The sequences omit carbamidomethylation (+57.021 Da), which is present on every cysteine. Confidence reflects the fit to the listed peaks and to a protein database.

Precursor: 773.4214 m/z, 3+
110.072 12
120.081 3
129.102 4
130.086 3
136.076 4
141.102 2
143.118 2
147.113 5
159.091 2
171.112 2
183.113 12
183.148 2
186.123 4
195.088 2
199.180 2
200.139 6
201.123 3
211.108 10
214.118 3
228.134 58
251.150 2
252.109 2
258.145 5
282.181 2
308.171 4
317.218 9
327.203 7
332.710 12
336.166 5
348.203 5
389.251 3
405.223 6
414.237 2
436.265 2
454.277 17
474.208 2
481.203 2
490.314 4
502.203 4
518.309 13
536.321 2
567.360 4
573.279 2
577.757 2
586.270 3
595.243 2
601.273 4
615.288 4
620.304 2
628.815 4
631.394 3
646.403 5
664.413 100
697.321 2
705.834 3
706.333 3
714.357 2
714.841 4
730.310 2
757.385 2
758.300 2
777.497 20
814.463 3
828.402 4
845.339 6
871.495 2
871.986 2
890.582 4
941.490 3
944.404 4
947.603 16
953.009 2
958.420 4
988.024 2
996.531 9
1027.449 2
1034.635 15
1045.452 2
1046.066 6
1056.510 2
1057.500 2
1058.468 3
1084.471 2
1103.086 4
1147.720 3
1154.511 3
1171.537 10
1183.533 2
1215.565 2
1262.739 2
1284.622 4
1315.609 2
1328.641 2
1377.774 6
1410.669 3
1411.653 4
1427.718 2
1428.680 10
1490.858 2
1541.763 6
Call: LNVSYNHIDDLSGLIPLHGIK
Reliability: secure, 99%
Chemical formula: C105H168N28O31
Species: Homo sapiens
Residues the ladder does not order: Y5-N6, G19-I20
Peaks accounted for: 110.072 -> imm(H), 129.102 -> y1-H2O, 130.086 -> y1-NH3, 136.076 -> imm(Y), 143.118 -> GL-CO internal, 147.113 -> y1, 171.112 -> GL internal, 183.113 -> LS-H2O internal, 186.123 -> NV-CO internal, 195.088 -> HG internal, 200.139 -> a2, 201.123 -> LS internal, 211.108 -> b2-NH3, 214.118 -> NV internal, 228.134 -> b2, 251.150 -> HI internal, 252.109 -> NH internal, 258.145 -> LSG internal, 308.171 -> LHG internal, 317.218 -> y3, 327.203 -> b3, 332.710 -> y6^2+, 348.203 -> PLH internal, 389.251 -> y7^2+, 405.223 -> PLHG internal, 414.237 -> b4, 436.265 -> y4-H2O, 454.277 -> y4, 481.203 -> HIDD internal, 502.203 -> SYNH internal, 518.309 -> PLHGI internal, 567.360 -> y5, 577.757 -> b10-NH3^2+, 586.270 -> b10^2+, 664.413 -> y6, 705.834 -> b13-H2O^2+, 706.333 -> b13-NH3^2+, 714.841 -> b13^2+, 777.497 -> y7, 814.463 -> y15^2+, 828.402 -> b7, 890.582 -> y8, 941.490 -> b8, 947.603 -> y9, 953.009 -> y17^2+, 988.024 -> y18-NH3^2+, 996.531 -> y18^2+, 1034.635 -> y10, 1046.066 -> y19^2+, 1056.510 -> b9, 1103.086 -> y20^2+, 1147.720 -> y11, 1154.511 -> b10-NH3, 1171.537 -> b10, 1262.739 -> y12, 1284.622 -> b11, 1377.774 -> y13, 1410.669 -> b13-H2O, 1411.653 -> b13-NH3, 1428.680 -> b13, 1490.858 -> y14, 1541.763 -> b14

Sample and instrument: Species: Homo sapiens. Sample conditions: material: ejaculated spermatozoa. The protease here was trypsin. Method used for fragmentation: HCD.